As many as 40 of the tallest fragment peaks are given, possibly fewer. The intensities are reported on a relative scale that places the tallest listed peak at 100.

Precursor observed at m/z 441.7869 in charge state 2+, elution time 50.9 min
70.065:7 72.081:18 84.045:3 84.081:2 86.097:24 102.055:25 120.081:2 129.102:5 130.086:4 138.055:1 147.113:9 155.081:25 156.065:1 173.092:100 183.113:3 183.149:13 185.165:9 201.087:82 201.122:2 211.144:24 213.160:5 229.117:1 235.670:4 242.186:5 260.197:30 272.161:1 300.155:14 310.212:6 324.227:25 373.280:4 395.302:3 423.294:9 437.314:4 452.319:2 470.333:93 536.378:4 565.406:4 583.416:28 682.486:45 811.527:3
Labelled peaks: 147.113 y1, 260.197 y2, 470.333 y4, 235.670 y4++, 583.416 y5, 682.486 y6, 201.087 b2, 300.155 b3, 129.102 y1-H2O, 130.086 y1-NH3, 242.186 y2-H2O, 452.319 y4-H2O, 102.055 a1, 173.092 a2, 272.161 a3, 183.149 int(LP-CO), 185.165 int(VL-CO), 211.144 int(LP), 213.160 int(VL), 324.227 int(LLP), 423.294 int(VLLP), 437.314 int(LLPI), 70.065 imm. P, 72.081 imm. V, 84.045 imm. E-H2O, 84.081 imm. K-NH3, 86.097 imm. L/I
Proposed sequence: EAVLLPIK
ID confidence: 65%
Alternative assignments: EAVLPLIK 30%
Precursor neutral mass: 881.559 Da

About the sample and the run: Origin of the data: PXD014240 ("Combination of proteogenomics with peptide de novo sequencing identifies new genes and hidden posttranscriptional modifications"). Sample origin: Sordaria macrospora. Sample conditions: strain: R19027 (wild type); genotype: wild type; genome: PRJNA391581; material: mycelium; time: 7 days; medium: BMM liquid medium; method: trypsin digestion, pH 8. Enzyme: trypsin.